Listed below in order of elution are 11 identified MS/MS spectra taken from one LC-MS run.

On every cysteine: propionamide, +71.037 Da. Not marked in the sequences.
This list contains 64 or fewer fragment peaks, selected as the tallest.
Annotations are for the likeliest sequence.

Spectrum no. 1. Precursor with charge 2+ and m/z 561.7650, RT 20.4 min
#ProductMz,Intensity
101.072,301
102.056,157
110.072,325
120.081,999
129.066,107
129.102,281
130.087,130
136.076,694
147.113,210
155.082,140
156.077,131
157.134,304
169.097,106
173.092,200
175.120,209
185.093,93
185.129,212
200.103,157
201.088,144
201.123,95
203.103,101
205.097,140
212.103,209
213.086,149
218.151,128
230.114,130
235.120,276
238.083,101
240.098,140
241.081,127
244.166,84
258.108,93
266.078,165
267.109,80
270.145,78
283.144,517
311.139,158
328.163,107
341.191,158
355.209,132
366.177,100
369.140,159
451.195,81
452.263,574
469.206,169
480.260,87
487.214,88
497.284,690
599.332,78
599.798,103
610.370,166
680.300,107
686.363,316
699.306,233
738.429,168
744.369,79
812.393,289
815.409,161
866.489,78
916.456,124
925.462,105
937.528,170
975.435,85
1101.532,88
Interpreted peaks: y1 +K (147.113), y3 +HG (341.191), y6 +NDE (699.306), y7 +I (812.393), b2 +FY (311.139), y1-H2O (129.102), y1-NH3 (130.087), b7-H2O^2 (451.195), a2 (283.144), imm E (102.056), imm H (110.072), imm F (120.081), imm Y (136.076)
Sequence: FYINDEHGK
ID confidence: 99%

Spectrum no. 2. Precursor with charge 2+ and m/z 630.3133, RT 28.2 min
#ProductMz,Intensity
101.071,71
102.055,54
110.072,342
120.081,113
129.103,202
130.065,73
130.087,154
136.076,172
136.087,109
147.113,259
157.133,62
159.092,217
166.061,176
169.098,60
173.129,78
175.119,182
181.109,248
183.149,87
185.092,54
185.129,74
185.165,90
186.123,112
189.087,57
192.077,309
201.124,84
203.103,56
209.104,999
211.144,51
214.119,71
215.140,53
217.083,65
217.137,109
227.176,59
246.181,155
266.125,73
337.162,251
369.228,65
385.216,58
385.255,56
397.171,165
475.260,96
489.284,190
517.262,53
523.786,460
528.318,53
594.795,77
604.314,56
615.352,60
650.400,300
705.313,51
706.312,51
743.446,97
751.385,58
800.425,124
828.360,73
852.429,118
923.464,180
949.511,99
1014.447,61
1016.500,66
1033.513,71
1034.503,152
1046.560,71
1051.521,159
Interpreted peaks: y1 +K (147.113), y2 +V (246.181), y4 +GW (489.284), y5 +D (604.314), y6 +F (751.385), y7 +T (852.429), y8 +A (923.464), y9 +Q (1051.521), y10^2 +H (594.795), b2 +AH (209.104), b3 +Q (337.162), b8 (828.360), b9 +W (1014.447), y1-H2O (129.103), y1-NH3 (130.087), y9-H2O (1033.513), y9-NH3 (1034.503), y9-H2O^2 (517.262), a2 (181.109), internal HQ (266.125), imm Q (101.071), imm H (110.072), imm F (120.081), imm W (159.092)
Sequence: AHQATFDGWVK
ID confidence: 99%

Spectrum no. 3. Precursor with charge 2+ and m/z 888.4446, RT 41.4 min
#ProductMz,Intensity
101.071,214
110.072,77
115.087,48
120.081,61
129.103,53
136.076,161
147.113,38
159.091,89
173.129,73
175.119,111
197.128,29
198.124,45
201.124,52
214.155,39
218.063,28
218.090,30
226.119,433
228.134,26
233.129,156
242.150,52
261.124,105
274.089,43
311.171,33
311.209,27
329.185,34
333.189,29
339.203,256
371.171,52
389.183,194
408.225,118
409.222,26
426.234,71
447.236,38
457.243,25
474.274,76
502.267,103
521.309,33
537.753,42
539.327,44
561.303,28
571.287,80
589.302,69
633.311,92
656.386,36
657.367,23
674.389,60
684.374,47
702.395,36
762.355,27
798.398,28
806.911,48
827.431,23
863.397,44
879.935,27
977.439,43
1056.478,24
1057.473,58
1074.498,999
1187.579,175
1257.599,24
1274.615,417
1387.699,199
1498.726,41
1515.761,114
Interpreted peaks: y1 +R (175.119), y3 +SA (333.189), y4 +N (447.236), y5 +W (633.311), y6 +E (762.355), y7 +T (863.397), y8 +N (977.439), y9 +P (1074.498), y9^2 (537.753), y10 +L (1187.579), y11 +S (1274.615), y12 +L (1387.699), y13 +Q (1515.761), y14^2 +P (806.911), b2 +YP (261.124), b3 +Q (389.183), b4 +L (502.267), b5 +S (589.302), y9-NH3 (1057.473), y11-NH3 (1257.599), y13-NH3 (1498.726), y14-NH3^2 (798.398), b3-H2O (371.171), b5-H2O (571.287), b6-H2O (684.374), a2 (233.129), a4 (474.274), a5 (561.303), prec-NH3^2 (879.935), internal LS-CO (173.129), internal PQ-CO (198.124), internal LS (201.124), internal QL-CO (214.155), internal PQ (226.119), internal QL (242.150), internal QLS-H2O (311.171), internal QLS (329.185), internal PQL (339.203), internal PQLS (426.234), imm Q (101.071), imm Y (136.076), imm W (159.091)
Sequence: YPQLSLPNTEWNSAR
ID confidence: 99%

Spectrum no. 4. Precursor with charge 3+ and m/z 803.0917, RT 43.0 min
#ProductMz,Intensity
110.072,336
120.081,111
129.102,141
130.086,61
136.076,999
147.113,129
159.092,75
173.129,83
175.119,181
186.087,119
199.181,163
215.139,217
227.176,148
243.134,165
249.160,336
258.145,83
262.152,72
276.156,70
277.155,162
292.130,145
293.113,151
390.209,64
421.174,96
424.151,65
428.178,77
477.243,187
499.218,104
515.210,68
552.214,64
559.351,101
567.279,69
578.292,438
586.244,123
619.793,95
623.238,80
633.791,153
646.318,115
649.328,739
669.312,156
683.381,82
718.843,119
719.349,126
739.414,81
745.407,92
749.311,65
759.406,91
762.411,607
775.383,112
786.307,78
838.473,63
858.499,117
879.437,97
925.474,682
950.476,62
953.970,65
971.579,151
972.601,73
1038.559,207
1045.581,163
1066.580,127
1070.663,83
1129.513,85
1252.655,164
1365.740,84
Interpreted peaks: y1 +K (147.113), y2 +E (276.156), y5 +GLI (559.351), y7 +AD (745.407), y8 +I (858.499), y9 +I (971.579), y10 +V (1070.663), b2 +IY (277.155), b10 (1129.513), b11^2 +H (633.791), b12^2 +A (669.312), b13^2 +V (718.843), b14^2 +I (775.383), y1-H2O (129.102), y1-NH3 (130.086), y2-H2O (258.145), a2 (249.160), imm H (110.072), imm Y (136.076), b13^2 isotope (719.349)
Sequence: IYTGHDVLDDHAVIIADGLIEK
ID confidence: 90%
Another precursor seems to contribute: GAYEMAYSPSENALYLATSQSR [z=3] - y1 (175.119), y2 (262.152), b3 (292.130), y3 (390.209), b4 (421.174), y4 (477.243), b5 (552.214), y5 (578.292), y6 (649.328), y7 (762.411), y8 (925.474), y9 (1038.559)

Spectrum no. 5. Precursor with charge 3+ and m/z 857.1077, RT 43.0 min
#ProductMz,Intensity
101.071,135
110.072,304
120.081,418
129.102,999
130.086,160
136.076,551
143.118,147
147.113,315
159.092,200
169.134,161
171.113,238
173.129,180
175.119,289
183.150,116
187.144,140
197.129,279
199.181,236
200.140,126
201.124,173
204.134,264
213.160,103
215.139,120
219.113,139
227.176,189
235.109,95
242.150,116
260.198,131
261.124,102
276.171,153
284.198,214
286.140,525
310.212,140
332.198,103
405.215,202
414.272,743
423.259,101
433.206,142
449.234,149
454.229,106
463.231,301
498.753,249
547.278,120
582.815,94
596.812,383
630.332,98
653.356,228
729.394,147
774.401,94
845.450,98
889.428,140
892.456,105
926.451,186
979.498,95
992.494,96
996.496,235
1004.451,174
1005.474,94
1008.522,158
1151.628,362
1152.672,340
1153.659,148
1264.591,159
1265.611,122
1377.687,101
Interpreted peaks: y1 +K (147.113), y8 (774.401), y9 +D (889.428), y10 +D (1004.451), y13 +LIF (1377.687), b2 +KA (200.140), b9^2 (463.231), b10 +A (996.496), b10^2 (498.753), b11^2 +P (547.278), b12^2 +V (596.812), b13^2 +L (653.356), y1-H2O (129.102), y1-NH3 (130.086), y2-NH3 (201.124), b9-H2O^2 (454.229), internal PVL (310.212), imm H (110.072), imm F (120.081)
Sequence: KATMELGGHAPVLIFDDADLDAAAK
ID confidence: 90%

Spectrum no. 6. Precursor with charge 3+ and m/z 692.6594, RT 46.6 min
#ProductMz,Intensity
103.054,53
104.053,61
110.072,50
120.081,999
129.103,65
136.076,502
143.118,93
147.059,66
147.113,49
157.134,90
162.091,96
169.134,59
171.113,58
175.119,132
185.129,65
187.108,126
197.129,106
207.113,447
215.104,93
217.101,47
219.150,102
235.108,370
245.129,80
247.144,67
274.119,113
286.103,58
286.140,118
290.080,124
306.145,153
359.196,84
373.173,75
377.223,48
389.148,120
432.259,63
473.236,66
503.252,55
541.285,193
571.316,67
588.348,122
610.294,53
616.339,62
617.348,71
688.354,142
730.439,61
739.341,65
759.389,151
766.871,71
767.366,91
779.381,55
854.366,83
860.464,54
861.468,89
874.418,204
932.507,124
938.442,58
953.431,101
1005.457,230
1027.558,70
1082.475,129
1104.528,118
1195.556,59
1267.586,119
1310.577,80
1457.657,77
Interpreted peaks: y1 +K (147.113), y3 +PD (359.196), y4 +N (473.236), y5 +H (610.294), y6 +E (739.341), y7 +D (854.366), y8 +V (953.431), y9 +E (1082.475), y10 +I (1195.556), y11 +D (1310.577), y12 +F (1457.657), b2 +FS (235.108), y1-H2O (129.103), b3-H2O (274.119), a2 (207.113), internal GID (286.140), internal SGID (373.173), imm H (110.072), imm F (120.081)
Sequence: FSGIDVFDIEVDEHNPDK
ID confidence: 99%

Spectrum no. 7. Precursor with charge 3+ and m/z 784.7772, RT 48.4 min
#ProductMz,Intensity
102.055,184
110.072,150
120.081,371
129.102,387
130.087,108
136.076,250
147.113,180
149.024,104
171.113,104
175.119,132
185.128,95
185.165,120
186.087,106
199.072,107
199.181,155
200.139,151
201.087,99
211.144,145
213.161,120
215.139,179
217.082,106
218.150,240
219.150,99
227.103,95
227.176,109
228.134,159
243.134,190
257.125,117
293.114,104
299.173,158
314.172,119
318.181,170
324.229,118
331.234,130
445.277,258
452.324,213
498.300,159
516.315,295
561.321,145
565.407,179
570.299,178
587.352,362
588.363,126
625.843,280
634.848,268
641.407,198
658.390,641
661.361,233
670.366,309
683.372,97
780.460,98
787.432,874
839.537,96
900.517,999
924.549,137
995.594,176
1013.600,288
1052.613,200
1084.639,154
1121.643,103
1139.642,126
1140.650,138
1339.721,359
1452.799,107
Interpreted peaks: y1 +K (147.113), y2 +A (218.150), y3 +I (331.234), y4 +N (445.277), y5 +A (516.315), y6 +A (587.352), y7 +A (658.390), y8 +E (787.432), y9 +I (900.517), y10 +I (1013.600), y11 +A (1084.639), b4 (452.324), b5 +I (565.407), b9 (924.549), b10 +A (995.594), b10^2 (498.300), b11 +G (1052.613), b12 +S (1139.642), b13^2 +E (634.848), b14 +A (1339.721), b14^2 (670.366), b15 +I (1452.799), y1-H2O (129.102), y1-NH3 (130.087), y2-H2O (200.139), b12-H2O (1121.643), b12-H2O^2 (561.321), b13-H2O^2 (625.843), b14-H2O^2 (661.361), internal AI (185.128), internal NA (186.087), internal SE-H2O (199.072), internal LI-CO (199.181), internal EA (201.087), internal PL (211.144), internal IT (215.139), internal SE (217.082), internal LI (227.176), internal NI (228.134), internal IE (243.134), internal AAN (257.125), internal ANI (299.173), internal EAI (314.172), internal PLI (324.229), imm E (102.055), b12 isotope (1140.650)
Sequence: KPLIITGSNAGSEAIIEAAANIAK
ID confidence: 99%

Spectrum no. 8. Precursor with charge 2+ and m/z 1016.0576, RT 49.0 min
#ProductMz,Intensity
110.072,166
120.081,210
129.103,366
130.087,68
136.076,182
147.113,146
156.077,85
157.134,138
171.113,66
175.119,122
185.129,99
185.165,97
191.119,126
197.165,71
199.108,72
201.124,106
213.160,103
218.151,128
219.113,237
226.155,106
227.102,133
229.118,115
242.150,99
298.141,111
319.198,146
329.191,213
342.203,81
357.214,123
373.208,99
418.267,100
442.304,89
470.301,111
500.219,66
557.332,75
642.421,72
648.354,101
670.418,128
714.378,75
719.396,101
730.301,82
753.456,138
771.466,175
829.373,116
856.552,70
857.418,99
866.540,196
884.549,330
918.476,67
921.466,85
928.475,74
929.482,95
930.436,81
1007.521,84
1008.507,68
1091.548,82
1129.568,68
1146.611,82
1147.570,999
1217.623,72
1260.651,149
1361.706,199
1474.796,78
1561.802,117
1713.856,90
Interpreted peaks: y1 +K (147.113), y2 +A (218.151), y3 +T (319.198), y4 +V (418.267), y6 +TE (648.354), y7 +A (719.396), y9 +AM (921.466), y11 +PE (1147.570), y12 +I (1260.651), y13 +T (1361.706), y14 +L (1474.796), y15 +S (1561.802), b3 +KLD (357.214), b4 +L (470.301), b5 +S (557.332), b6 +L (670.418), b7 +T (771.466), b8 +I (884.549), y1-H2O (129.103), y1-NH3 (130.087), y2-NH3 (201.124), y11-H2O (1129.568), b7-H2O (753.456), b8-H2O (866.540), a4 (442.304), a6 (642.421), a8 (856.552), internal PE-CO (199.108), internal PE (227.102), internal LD (229.118), internal PEA (298.141), internal LDL (342.203), internal PEAMA (500.219)
Sequence: KLDLSLTIPEAMATEVTAK
ID confidence: 99%

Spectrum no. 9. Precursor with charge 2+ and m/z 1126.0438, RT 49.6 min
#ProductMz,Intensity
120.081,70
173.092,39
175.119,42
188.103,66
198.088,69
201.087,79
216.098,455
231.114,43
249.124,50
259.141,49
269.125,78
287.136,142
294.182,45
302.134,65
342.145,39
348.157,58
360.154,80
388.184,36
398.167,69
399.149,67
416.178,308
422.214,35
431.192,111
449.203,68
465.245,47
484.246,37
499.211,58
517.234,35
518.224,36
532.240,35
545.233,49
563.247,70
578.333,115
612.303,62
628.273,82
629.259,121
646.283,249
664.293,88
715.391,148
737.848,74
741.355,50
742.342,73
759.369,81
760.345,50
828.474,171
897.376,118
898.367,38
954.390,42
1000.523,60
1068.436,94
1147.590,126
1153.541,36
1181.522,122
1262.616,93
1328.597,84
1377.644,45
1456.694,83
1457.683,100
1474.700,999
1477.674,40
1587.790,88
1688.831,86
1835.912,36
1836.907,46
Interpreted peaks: y2 +FK (294.182), y5 +GNI (578.333), y6 +H (715.391), y7 +L (828.474), y9 +GD (1000.523), y10 +F (1147.590), y11 +D (1262.616), y12 +D (1377.644), y13 +P (1474.700), y13^2 (737.848), y14 +I (1587.790), y15 +T (1688.831), y16 +F (1835.912), b2 +NT (216.098), b3 +A (287.136), b4 +E (416.178), b5 +F (563.247), b6 +T (664.293), y13-H2O (1456.694), y13-NH3 (1457.683), b2-H2O (198.088), b3-H2O (269.125), b4-H2O (398.167), b4-NH3 (399.149), b5-H2O (545.233), b6-H2O (646.283), b7-H2O (759.369), b7-NH3 (760.345), a2 (188.103), a3 (259.141), a4 (388.184), internal TA (173.092), internal AE (201.087), internal FT-H2O (231.114), internal FT (249.124), internal TAE (302.134), internal AEF (348.157), internal LHGN (422.214), internal TAEF (449.203), imm F (120.081), y16 isotope (1836.907)
Sequence: NTAEFTIPDDFGDLHGNIFK
ID confidence: 99%

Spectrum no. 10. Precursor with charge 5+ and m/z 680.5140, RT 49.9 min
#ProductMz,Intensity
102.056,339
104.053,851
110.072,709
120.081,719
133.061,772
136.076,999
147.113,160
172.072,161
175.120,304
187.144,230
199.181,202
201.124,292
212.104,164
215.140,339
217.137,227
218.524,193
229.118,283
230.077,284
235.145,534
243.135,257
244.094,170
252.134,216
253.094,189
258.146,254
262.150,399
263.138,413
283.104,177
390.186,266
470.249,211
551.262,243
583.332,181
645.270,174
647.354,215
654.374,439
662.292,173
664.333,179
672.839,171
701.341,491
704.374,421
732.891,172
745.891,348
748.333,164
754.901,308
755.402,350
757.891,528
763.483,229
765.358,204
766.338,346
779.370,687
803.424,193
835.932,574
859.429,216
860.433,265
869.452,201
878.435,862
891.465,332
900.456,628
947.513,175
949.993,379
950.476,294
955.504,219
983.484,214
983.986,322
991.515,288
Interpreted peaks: y1 +R (175.120), y4 +GHT (470.249), y5 +L (583.332), y6 +A (654.374), y9 +GHV (947.513), y12^2 +HEM (672.839), y13^2 +G (701.341), y14^2 +L (757.891), y16^2 +GV (835.932), y17^2 +E (900.456), y18^2 +V (949.993), b2 +VY (263.138), b7 (766.338), y12-NH3^2 (664.333), b7-H2O (748.333), a2 (235.145), internal SGL (258.146), imm E (102.056), imm M (104.053), imm H (110.072), imm Y (136.076)
Sequence: VYSGLMDMMNDNEVEGVLGHEMGHVALGHTR
ID confidence: 90%

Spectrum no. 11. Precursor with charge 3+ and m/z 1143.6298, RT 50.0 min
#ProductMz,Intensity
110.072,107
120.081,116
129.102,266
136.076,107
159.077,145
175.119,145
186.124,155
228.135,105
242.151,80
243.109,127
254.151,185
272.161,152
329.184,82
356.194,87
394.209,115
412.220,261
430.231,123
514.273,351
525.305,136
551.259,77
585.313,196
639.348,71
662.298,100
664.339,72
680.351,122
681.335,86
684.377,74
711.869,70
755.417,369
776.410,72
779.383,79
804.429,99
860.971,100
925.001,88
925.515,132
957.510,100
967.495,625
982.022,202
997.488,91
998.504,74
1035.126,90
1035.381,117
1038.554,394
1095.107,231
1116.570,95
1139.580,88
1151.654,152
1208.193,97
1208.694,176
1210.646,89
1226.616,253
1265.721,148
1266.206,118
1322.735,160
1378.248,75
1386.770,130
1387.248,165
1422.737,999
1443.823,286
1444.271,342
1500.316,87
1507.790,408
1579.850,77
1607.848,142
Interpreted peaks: y1 +R (175.119), y4 +PQN (514.273), y5 +A (585.313), y6 +V (684.377), y7 +A (755.417), y9 +PD (967.495), y11 +TA (1139.580), y12 +S (1226.616), y14 +PV (1422.737), y14^2 (711.869), y16 +GK (1607.848), y16^2 (804.429), y17^2 +L (860.971), y19^2 +GA (925.001), y20^2 +N (982.022), y21^2 +L (1038.554), y22^2 +L (1095.107), y23^2 +L (1151.654), y24^2 +L (1208.193), y26^2 +ND (1322.735), y27^2 +Q (1386.770), y29^2 +LN (1500.316), b2 +SA (159.077), b3 +L (272.161), b4 +G (329.184), b5 +T (430.231), y27-NH3^2 (1378.248), b3-H2O (254.151), b5-H2O (412.220), b6-H2O (525.305), b7-H2O (639.348), internal GK (186.124), internal LN (228.135), internal ALG (242.151), internal NQ (243.109), internal LNQ (356.194), y24^2 isotope (1208.694)
Sequence: SALGTLNQNDLLLLNGALGKPVSTAPDAVAPQNR
ID confidence: 99%

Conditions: Digest: trypsin. Acquired on Q Exactive.